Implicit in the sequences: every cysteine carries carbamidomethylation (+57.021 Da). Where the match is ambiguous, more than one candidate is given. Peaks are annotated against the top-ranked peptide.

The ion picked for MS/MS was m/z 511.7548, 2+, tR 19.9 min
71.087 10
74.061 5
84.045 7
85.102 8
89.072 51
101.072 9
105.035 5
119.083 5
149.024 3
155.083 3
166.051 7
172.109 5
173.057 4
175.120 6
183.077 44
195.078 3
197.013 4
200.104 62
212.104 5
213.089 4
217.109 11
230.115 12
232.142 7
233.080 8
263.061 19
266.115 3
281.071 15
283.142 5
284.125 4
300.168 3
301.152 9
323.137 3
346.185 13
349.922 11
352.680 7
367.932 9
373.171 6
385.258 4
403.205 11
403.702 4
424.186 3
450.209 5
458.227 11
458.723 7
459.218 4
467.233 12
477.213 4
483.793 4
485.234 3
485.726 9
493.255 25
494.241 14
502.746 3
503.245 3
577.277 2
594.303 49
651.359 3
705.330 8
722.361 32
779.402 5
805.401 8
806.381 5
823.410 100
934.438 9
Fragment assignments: y1 = 175.12; y2 = 232.14; y3 = 346.19; y4 = 493.26; y5 = 594.30; y6 = 722.36; y7 = 823.41; b2 = 200.10; b3 = 301.15; y5-NH3 = 577.28; y6-NH3 = 705.33; y6-H2O(2+) = 352.68; y7-H2O = 805.40; y7-NH3 = 806.38; y7-H2O(2+) = 403.21; y8-NH3 = 934.44; y8-H2O(2+) = 467.23; b2-NH3 = 183.08; b3-H2O = 283.14; b3-NH3 = 284.13; a2 = 172.11; precursor-NH3(2+) = 503.25; int. QT-H2O = 212.10; int. QT = 230.12; Imm-T = 74.06; Imm-Q-NH3 = 84.05; Imm-Q = 101.07
Proposed peptide: AQTQTFNGR
Estimated confidence: 0.99
Molecular formula: C42H67N15O15
Calculated mass: 1021.4941 Da
Mass error: +0.9 ppm
Intensity explained: 62%
Bonds covered: 7 of 8
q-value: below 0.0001
Measured neutral mass: 1021.495 Da

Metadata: Enzymatic digestion was performed using trypsin. The mass spectrometer used for acquisition was Q Exactive.